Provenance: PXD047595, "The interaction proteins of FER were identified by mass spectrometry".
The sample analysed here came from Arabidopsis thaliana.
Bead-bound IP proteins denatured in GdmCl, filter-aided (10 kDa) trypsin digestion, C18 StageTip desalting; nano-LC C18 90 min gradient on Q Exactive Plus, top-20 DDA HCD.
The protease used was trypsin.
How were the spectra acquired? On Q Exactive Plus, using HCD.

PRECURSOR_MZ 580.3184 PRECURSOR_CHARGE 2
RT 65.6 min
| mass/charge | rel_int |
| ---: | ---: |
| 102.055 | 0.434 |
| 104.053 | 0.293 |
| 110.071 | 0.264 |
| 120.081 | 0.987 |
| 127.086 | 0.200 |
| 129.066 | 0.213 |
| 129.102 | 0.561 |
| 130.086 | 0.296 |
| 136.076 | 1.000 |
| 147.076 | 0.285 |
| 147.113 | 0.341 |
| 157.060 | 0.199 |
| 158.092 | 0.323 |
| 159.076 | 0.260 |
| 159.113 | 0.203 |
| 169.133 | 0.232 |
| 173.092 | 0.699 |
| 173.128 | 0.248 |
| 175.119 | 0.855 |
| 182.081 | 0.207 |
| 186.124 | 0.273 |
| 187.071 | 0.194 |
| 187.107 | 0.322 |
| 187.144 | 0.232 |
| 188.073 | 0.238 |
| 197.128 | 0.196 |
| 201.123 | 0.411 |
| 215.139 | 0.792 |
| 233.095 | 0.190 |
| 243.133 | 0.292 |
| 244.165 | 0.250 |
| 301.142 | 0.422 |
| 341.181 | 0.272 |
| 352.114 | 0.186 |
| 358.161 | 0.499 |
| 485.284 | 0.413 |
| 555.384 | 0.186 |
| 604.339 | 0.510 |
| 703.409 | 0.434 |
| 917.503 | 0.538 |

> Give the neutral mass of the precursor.
1158.622 Da. Working: subtract the proton mass 1.00728 from the m/z, then multiply by 2.

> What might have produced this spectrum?
1) IEDVVTTLNR | very high, 99%

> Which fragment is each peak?
y1 = 175.119; y5 = 604.339; y6 = 703.409; y8 = 917.503; b2 = 243.133; b3 = 358.161; y1-NH3 = 158.092; y4-H2O = 485.284; a2 = 215.139; imm E = 102.055

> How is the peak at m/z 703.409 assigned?
The peak at m/z 703.409 is the ion y6, which here means the last 6 residues (VTTLNR), charge 1+.

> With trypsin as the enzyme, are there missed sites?
No.